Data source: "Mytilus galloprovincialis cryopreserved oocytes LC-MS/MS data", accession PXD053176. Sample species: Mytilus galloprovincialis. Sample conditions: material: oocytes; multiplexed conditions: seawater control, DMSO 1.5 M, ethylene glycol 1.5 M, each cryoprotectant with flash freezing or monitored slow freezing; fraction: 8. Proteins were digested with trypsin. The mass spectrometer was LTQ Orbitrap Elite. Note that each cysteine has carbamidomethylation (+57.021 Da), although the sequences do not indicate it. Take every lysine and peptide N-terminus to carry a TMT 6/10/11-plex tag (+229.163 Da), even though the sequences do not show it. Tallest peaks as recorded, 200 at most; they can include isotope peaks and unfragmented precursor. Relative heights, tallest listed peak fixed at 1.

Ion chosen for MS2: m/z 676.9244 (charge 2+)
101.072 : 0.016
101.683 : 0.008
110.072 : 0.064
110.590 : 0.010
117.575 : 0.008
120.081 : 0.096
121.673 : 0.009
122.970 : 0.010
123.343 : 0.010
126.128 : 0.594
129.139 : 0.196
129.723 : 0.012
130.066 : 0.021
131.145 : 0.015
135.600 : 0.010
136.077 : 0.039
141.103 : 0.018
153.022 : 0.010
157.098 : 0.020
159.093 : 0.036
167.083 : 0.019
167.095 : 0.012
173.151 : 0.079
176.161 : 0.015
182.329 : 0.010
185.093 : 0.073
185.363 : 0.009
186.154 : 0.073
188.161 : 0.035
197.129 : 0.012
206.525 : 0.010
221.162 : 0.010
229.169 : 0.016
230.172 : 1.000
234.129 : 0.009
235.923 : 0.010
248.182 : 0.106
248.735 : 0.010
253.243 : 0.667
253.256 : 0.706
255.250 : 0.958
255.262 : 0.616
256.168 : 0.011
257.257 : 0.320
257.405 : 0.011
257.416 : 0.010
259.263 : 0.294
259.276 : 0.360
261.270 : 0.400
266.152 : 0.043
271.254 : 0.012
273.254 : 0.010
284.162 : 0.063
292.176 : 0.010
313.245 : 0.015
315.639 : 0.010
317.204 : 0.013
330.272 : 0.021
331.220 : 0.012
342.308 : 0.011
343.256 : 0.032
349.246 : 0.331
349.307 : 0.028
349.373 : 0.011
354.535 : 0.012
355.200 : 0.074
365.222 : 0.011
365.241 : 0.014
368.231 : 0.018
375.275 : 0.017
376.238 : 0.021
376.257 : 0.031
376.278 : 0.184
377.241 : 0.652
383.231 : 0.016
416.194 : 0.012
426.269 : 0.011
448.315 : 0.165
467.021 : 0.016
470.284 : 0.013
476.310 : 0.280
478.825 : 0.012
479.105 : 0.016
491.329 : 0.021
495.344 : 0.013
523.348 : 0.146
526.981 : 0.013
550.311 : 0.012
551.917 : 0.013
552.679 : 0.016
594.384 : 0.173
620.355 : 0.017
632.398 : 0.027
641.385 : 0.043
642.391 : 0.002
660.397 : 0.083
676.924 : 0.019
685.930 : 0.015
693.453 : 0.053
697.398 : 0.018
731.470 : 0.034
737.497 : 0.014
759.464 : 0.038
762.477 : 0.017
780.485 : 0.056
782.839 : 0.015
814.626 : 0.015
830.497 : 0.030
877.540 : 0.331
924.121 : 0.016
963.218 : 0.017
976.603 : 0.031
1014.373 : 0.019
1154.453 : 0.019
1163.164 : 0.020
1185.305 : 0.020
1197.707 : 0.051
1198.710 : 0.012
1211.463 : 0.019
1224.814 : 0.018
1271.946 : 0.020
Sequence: FVPSVAFK
Confidence: 0.99
Other contenders: n/a
Theoretical neutral mass: 1351.8270 Da
Explained intensity: 44%
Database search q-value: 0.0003
Source protein: Amyloid beta A4 protein (MGAL_10B044903, A0A8B6FT12)
Protein positions: 40-47
Taxon: Mytilus galloprovincialis
Precursor neutral mass: 1351.834 Da
Annotation: intact tag at 230.172 | b1 at 377.241 | reporter at 126.128 | a1 at 349.246 | y6 at 877.540 | b2 at 476.310 | reporter at 129.139 | y1 at 376.278 | y3 at 594.384 | a2 at 448.315 | y2 at 523.348 | imm F at 120.081 | b4 at 660.397 | int(PSVA) at 355.200 | int(VPS) at 284.162 | y5 at 780.485 | y4 at 693.453 | int(VPS-18) at 266.152 | b5 at 759.464 | a5 at 731.470 | y7 at 976.603 | b6 at 830.497 | a4 at 632.398 | p^2 at 676.924 | y5-18 at 762.477 | int(VPSV) at 383.231 | reporter at 131.145